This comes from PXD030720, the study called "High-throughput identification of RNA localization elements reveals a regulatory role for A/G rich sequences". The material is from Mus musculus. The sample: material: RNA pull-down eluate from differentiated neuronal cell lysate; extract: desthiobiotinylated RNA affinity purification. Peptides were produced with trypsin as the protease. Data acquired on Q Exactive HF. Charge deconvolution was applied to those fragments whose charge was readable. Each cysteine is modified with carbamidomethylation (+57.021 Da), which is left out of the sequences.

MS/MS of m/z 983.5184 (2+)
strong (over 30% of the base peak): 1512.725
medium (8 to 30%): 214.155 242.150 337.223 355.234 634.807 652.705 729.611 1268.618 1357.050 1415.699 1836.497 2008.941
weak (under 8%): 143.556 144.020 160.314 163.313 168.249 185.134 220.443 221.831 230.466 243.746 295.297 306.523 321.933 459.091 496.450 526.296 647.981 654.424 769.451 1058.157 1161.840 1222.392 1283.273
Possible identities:
1. QILVPFPPQTAASPDEQK: highly likely, 90%
PTMs: none; Calculated monoisotopic mass: 1965.0207 Da; Mass error: +0.8 ppm; Backbone bonds with an ion: 5 of 17; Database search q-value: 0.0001; Protein: DNA-directed RNA polymerase III subunit RPC5 (Polr3e, Q9CZT4); Organism: Mus musculus; Neutral mass: 1965.022 Da
Interpreted peaks: y_12 = 1268.618, y_12 2+ = 634.807, y_13 = 1415.699, y_14 = 1512.725, b_2 = 242.150, b_3 = 355.234, b_3-H2O = 337.223, a_2 = 214.155